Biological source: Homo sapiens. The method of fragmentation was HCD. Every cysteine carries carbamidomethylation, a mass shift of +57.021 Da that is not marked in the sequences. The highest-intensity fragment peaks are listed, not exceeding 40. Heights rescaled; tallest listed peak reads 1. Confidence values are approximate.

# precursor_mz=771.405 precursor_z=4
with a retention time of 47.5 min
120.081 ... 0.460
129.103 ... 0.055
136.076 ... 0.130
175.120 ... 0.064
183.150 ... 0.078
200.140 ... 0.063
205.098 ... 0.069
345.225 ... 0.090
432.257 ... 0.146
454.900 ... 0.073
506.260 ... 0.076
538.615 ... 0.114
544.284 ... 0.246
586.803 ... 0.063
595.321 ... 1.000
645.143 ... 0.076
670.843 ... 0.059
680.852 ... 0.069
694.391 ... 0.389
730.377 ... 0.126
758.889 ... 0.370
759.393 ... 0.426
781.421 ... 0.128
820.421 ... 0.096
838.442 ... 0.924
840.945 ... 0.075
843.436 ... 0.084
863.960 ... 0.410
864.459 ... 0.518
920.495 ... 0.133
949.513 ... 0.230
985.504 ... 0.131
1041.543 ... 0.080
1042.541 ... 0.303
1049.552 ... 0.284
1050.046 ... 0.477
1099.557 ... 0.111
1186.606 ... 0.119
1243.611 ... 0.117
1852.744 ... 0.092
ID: KEKEPLESQYQVGPLLGSGGFGSVYSGIR
ID confidence: 99%
Chemical formula: C138H216N36O44
Theoretical neutral mass: 3081.5771 Da
Explained intensity: 85%
Bond coverage: 17 of 28
Protein match: Serine/threonine-protein kinase pim-1 (PIM1, P11309)
Observed mass: 3081.591 Da
Residues whose order the peaks leave open: K1-Q11, G27-I28
Peaks accounted for: 595.321 -> y5, 838.442 -> y8, 864.459 -> b15(2+) isotope, 1050.046 -> b20(2+) isotope, 120.081 -> immonium F, 759.393 -> b13(2+) isotope, 863.960 -> b15(2+), 694.391 -> y6, 758.889 -> b13(2+), 1042.541 -> y10, 1049.552 -> b20(2+), 432.257 -> y4, 920.495 -> b16(2+), 985.504 -> y9, 136.076 -> immonium Y, 781.421 -> y7, 730.377 -> b12(2+), 1186.606 -> y12, 1243.611 -> y13, 538.615 -> b14(3+), 1099.557 -> y11, 820.421 -> y8-H2O, 345.225 -> y3, 506.260 -> b13(3+), 205.098 -> internal GF, 680.852 -> b11(2+), 175.120 -> y1